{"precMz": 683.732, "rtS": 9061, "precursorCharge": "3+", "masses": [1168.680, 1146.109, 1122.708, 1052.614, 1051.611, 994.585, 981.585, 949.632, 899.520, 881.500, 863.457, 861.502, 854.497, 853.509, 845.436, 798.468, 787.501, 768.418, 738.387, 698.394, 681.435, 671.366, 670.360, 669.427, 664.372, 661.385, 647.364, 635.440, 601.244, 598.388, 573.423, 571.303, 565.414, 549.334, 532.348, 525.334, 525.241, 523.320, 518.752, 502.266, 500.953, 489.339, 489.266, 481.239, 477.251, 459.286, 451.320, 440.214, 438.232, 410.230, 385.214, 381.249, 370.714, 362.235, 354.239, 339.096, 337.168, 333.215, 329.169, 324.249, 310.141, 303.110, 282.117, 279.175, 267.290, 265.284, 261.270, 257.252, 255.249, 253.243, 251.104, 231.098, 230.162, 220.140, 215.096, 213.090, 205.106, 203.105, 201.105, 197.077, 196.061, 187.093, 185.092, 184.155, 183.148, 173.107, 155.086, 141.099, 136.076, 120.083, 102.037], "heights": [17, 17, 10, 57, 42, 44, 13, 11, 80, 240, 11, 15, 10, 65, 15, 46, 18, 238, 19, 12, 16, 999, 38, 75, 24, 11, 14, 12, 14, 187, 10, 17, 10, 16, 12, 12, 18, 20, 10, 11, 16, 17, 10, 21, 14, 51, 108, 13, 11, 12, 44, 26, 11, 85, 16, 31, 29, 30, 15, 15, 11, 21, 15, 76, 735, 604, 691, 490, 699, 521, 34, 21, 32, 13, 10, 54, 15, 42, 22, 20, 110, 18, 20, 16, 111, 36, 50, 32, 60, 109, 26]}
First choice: (tmtpro)-GPPDPILGVTEAFK(tmtpro), 0.99
Mods: a TMTpro tag on the N-terminus and a TMTpro tag on K14
Calculated monoisotopic mass: 2048.1803 Da
Explained intensity: 31%
Measured neutral mass: 2048.174 Da
Stretches of unproven order: P3-D4
Interpreted peaks:
b(4)	671.366
b(6)	881.500
b(5)	768.418
y(2)	598.388
Imm-F	120.083
y(1)	451.320
b(1)	362.235
y(5)	899.520
y(3)	669.427
a(6)	853.509
b(2)	459.286
y(4)	798.468
b(7)	994.585
b(8)	1051.611
internal PILG	381.249
y(8)	1168.680
internal PPD	310.141

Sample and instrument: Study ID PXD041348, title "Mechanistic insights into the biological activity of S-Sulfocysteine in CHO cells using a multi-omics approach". In terms of species, the sample is from Cricetulus griseus. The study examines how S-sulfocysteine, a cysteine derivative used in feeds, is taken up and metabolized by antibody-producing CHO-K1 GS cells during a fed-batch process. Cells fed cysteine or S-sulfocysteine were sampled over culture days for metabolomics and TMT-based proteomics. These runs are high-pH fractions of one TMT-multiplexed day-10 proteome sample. The peptides result from digestion with trypsin. Run on timsTOF Pro.